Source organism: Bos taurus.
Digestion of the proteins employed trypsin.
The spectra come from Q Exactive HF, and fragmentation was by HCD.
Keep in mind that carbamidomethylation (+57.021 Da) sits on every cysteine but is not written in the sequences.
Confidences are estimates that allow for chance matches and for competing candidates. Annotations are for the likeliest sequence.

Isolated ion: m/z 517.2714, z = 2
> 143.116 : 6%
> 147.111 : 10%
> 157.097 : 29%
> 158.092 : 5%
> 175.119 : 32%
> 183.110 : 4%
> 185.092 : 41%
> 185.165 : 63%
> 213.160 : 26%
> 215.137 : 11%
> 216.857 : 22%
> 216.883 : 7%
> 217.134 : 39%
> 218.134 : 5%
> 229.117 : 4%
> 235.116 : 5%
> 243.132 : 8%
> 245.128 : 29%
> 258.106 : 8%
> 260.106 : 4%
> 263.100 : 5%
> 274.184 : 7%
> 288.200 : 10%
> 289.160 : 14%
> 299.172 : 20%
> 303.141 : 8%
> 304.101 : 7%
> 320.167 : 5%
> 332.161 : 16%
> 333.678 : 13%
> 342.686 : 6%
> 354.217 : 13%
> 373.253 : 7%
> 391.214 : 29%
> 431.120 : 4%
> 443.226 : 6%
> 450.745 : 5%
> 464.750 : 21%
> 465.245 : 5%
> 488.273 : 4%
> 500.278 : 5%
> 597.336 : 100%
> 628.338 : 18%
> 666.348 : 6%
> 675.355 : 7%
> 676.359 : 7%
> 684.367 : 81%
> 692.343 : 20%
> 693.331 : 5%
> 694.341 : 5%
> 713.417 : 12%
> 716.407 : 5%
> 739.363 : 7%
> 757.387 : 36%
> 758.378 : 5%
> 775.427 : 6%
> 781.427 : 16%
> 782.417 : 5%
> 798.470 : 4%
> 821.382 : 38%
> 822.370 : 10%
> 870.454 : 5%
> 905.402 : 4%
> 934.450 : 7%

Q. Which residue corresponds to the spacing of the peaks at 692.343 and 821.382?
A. The gap comes to 129.039. The residue that fits is glutamate (E), residue mass 129.043.

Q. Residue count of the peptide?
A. 9 amino acid residues.

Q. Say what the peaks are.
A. 175.119 y1, 274.184 y2, 373.253 y3, 692.343 y6, 821.382 y7, 934.450 y8, 213.160 b2, 158.092 y1-NH3, 628.338 y6-CH4SO, 757.387 y7-CH4SO, 185.165 a2

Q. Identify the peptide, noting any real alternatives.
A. VLEGM[Oxidation]DVVR
Confidence in the match: firm

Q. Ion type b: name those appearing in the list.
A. b2.

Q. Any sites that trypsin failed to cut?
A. No site was missed.